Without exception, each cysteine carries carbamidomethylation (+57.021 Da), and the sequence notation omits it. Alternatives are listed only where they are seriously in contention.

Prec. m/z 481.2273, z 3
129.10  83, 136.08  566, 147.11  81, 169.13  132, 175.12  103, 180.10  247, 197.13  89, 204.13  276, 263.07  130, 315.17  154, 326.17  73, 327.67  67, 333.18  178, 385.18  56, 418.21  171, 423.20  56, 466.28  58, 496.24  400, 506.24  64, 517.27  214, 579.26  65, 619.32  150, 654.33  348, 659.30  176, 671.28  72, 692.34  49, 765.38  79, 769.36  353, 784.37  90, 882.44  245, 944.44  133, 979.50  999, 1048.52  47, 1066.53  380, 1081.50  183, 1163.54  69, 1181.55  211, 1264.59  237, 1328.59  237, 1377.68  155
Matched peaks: {"y1": 175.12, "y3": 418.21, "y4": 517.27, "y5": 654.33, "y5(2+)": 327.67, "y6": 769.36, "y6(2+)": 385.18, "y7": 882.44, "y8": 979.50, "y9": 1066.53, "y10": 1181.55, "y11": 1328.59, "y9-H2O": 1048.52, "y10-H2O": 1163.54, "y11-CH4SO": 1264.59, "b2-CH4SO": 197.13, "b5-CH4SO": 496.24, "int(M(ox)D)": 263.07, "int(PLD)": 326.17}
Candidate: IM(ox)DSPLDHVNER [firm]
PTMs: oxidation on M2
Backbone bonds with an ion: 10 of 11
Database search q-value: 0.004
Protein: Deoxynucleotidyltransferase terminal-interacting protein 2 (LOC113494537, A0A7E5VK73)
Protein positions: 210-221
Organism: Trichoplusia ni
Residues whose order the peaks leave open: N10-E11

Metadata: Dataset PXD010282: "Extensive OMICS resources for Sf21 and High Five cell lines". The study's record names Spodoptera frugiperda and Trichoplusia ni. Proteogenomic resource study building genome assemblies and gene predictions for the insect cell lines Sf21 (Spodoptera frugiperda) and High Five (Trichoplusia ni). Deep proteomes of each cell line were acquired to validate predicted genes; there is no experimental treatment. Recorded for this sample: strain: High Five; material: cells; extract: tryptic peptides, high pH reversed-phase prefractionated; method: MaxQuant Andromeda peak list, HCD FTMS. Cleaved with trypsin. The software merged each recognised isotope cluster into one peak at charge 1.